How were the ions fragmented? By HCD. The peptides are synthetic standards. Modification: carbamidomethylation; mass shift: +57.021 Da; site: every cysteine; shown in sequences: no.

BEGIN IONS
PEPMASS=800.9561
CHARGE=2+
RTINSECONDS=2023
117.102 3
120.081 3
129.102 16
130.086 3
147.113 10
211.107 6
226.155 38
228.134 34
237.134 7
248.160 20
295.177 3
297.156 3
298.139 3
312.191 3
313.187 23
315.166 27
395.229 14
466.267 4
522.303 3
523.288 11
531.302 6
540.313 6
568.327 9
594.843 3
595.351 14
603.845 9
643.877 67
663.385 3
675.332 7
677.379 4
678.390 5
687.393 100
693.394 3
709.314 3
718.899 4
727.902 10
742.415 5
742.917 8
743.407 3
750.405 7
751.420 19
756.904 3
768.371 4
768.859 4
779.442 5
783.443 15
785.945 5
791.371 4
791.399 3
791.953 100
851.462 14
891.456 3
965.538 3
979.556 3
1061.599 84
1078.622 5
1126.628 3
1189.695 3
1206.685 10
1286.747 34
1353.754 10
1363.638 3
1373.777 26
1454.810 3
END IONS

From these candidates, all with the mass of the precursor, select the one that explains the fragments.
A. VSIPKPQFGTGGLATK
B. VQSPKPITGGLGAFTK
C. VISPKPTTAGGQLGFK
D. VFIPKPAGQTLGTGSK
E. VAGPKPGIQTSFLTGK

B, sequence VQSPKPITGGLGAFTK. Looking at matched b and y ions, we get 8 for A, 28 for B, 4 for C, 4 for D and 7 for E.

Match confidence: 99%
Ions assigned: 120.08 (immonium F), 129.10 (y1-H2O), 130.09 (y1-NH3), 147.11 (y1), 211.11 (b2-NH3), 226.16 (int. PK), 228.13 (b2), 248.16 (y2), 295.18 (int. SPK-H2O), 297.16 (b3-H2O), 298.14 (b3-NH3), 312.19 (int. PIT), 313.19 (int. SPK), 315.17 (b3), 395.23 (y3), 466.27 (y4), 522.30 (b5-H2O), 523.29 (y5), 531.30 (y11++), 540.31 (b5), 568.33 (b12++), 594.84 (b13-H2O++), 595.35 (y12++), 603.85 (b13++), 643.88 (y13++), 677.38 (b14++), 678.39 (y14-H2O++), 687.39 (y14++), 693.39 (y7), 718.90 (b15-H2O++), 727.90 (b15++), 742.42 (y15-H2O++), 742.92 (y15-H2O++ isotope), 751.42 (y15++), 791.95 (prec-H2O++), 851.46 (y9), 965.54 (b10), 1061.60 (y11), 1078.62 (b11), 1189.70 (y12), 1206.69 (b13), 1286.75 (y13), 1353.75 (b14), 1373.78 (y14), 1454.81 (b15)